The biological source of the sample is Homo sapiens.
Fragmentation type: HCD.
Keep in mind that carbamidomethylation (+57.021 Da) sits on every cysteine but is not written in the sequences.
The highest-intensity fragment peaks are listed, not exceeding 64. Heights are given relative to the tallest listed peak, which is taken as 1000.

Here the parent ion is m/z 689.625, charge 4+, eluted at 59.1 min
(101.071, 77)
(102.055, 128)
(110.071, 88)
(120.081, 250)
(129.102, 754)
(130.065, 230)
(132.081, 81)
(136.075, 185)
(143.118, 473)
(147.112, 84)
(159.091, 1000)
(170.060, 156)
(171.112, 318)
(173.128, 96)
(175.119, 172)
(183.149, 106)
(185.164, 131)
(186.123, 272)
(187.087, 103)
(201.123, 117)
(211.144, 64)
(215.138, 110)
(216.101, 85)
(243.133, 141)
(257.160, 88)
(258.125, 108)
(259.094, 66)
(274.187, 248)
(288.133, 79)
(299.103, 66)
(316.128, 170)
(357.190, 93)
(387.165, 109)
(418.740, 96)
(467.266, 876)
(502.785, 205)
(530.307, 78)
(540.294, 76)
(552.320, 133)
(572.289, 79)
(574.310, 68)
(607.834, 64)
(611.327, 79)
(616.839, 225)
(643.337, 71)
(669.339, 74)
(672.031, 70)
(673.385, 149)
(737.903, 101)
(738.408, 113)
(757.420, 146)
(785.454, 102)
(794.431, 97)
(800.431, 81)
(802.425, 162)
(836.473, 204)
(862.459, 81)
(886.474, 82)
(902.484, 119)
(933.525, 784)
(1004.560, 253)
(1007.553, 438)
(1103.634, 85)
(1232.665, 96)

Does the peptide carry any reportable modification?
No modifications to list.

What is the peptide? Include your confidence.
VAWEAGKPLSIEEIEVAPPKAHEVR
Probability: 0.99
Could also be: -

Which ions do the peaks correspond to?
102.055 [imm. E]; 110.071 [imm. H]; 143.118 [a2+]; 159.091 [imm. W]; 171.112 [b2+]; 173.128 [int. LS-CO]; 175.119 [y1+]; 183.149 [int. PL-CO]; 186.123 [int. GK]; 201.123 [int. LS]; 211.144 [int. PL]; 215.138 [int. IE-CO]; 243.133 [int. IE]; 257.160 [y2-NH3+]; 258.125 [int. AW]; 259.094 [int. EE]; 274.187 [y2+]; 288.133 [int. WE-CO]; 316.128 [int. WE]; 357.190 [b3+]; 387.165 [int. AWE]; 418.740 [y7++]; 467.266 [y8++]; 502.785 [y9++]; 540.294 [y4+]; 552.320 [y10++]; 607.834 [y11-H2O++]; 611.327 [y5+]; 616.839 [y11++]; 672.031 [y18+++]; 673.385 [y12++]; 737.903 [y13++]; 738.408 [y13++ isotope]; 757.420 [y21+++]; 800.431 [y22+++]; 802.425 [y14++]; 836.473 [y7+]; 862.459 [y23+++]; 902.484 [y16++]; 933.525 [y8+]; 1004.560 [y9+]; 1007.553 [y18++]; 1103.634 [y10+]; 1232.665 [y11+]

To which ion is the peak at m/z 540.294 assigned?
m/z 540.294 corresponds to y4+, i.e. the last 4 residues (HEVR), charge 1+.

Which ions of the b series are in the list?
b2 and b3.